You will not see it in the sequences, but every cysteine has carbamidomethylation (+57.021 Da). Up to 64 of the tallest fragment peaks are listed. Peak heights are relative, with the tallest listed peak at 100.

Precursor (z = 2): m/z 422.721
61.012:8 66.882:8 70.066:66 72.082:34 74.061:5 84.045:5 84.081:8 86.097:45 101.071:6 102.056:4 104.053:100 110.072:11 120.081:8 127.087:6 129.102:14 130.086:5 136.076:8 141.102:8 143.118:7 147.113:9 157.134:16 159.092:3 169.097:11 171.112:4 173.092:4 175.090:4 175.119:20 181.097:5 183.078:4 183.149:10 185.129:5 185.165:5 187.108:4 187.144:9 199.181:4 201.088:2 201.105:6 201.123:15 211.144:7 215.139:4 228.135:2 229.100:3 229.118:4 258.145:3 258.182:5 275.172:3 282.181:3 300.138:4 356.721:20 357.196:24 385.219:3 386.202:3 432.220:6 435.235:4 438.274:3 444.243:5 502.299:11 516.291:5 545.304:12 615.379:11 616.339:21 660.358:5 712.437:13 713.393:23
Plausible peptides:
* MPALQER (0.98)
Modified residues: none; Chemical formula: C35H61N11O11S; Calculated monoisotopic mass: 843.4273 Da; Protein match: Sigma-54 dependent transcriptional regulator (MXAN_5680, Q1D0K5); Organism: Myxococcus xanthus; Neutral mass: 843.427 Da; Order not shown by the fragments: Q5-E6
Identified fragments: imm M at 104.053, imm P at 70.066, imm L/I at 86.097, y6^2+ at 357.196, y6 at 713.393, y5 at 616.339, y1 at 175.119, AL-CO internal at 157.134, y4 at 545.304, PA internal at 169.097, PA-CO internal at 141.102, y3 at 432.220, a2 at 201.105, imm Q at 101.071, AL internal at 185.129, imm E-H2O at 84.045, imm E at 102.056, b3 at 300.138, PAL internal at 282.181, b2 at 229.100

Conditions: Sample from Myxococcus xanthus DK 1622. Cells lysed in 2% SLS at 95 °C, reduced (TCEP), alkylated (iodoacetamide), acetone precipitated, trypsin digested, C18 desalted; nanoLC C18 120 min gradient on Q Exactive Plus, data-dependent MS/MS, label-free quantification (iBAQ). Digestion protease: trypsin.